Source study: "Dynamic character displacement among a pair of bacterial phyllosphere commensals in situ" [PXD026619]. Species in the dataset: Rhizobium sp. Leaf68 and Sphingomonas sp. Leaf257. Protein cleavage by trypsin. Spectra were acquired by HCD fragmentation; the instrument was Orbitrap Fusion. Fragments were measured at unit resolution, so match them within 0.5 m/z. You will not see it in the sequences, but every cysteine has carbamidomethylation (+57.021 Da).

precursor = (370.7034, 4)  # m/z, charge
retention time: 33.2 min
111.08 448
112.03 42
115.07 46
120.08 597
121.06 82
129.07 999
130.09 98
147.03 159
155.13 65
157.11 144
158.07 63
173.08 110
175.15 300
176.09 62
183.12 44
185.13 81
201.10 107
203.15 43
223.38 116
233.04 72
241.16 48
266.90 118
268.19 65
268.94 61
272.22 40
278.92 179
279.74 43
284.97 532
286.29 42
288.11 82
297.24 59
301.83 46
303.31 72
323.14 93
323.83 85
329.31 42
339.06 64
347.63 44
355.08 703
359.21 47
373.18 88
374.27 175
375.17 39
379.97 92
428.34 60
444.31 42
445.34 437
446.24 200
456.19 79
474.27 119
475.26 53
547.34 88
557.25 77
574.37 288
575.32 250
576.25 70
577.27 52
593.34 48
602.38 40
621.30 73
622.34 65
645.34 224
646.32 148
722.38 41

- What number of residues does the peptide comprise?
  13 residues in total.

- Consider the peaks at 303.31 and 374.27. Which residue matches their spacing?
  The step is 70.96; alanine (A) has residue mass 71.04 and matches it.

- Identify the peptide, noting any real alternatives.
  TTRDTFLAEAAKR (99%)

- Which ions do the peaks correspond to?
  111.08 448 ?
112.03 42 ?
115.07 46 ?
120.08 597 imm F
121.06 82 ?
129.07 999 ?
130.09 98 ?
147.03 159 ?
155.13 65 ?
157.11 144 y1-H2O
158.07 63 ?
173.08 110 ?
175.15 300 y1
176.09 62 ?
183.12 44 ?
185.13 81 b2-H2O
201.10 107 ?
203.15 43 b2
223.38 116 y4 2+
233.04 72 ?
241.16 48 ?
266.90 118 ?
268.19 65 ?
268.94 61 ?
272.22 40 ?
278.92 179 ?
279.74 43 ?
284.97 532 ?
286.29 42 ?
288.11 82 b5 2+ or y5 2+
297.24 59 ?
301.83 46 ?
303.31 72 y2
323.14 93 y6 2+
323.83 85 ?
329.31 42 ?
339.06 64 ?
347.63 44 ?
355.08 703 ?
359.21 47 b3
373.18 88 ?
374.27 175 y3
375.17 39 y3 M+1
379.97 92 y7 2+
428.34 60 y4-NH3
444.31 42 ?
445.34 437 y4
446.24 200 ?
456.19 79 ?
474.27 119 b4
475.26 53 ?
547.34 88 a5
557.25 77 ?
574.37 288 y5
575.32 250 ?
576.25 70 ?
577.27 52 ?
593.34 48 ?
602.38 40 ?
621.30 73 ?
622.34 65 ?
645.34 224 y6
646.32 148 ?
722.38 41 b6

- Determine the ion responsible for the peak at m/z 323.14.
  m/z 323.14 is labelled y6 2+, which refers to the last 6 residues (AEAAKR), charge 2+.

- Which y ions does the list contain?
  y1, y2, y3, y4, y5, y6 and y7.

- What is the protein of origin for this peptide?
  Methionine synthase (HKX05_07865, A0A7Y7QSL2, Sphingomonas sanguinis), residues 2 to 14 (other genes whose proteins hold it: 4).

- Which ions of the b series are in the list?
  b2, b3, b4 and b6.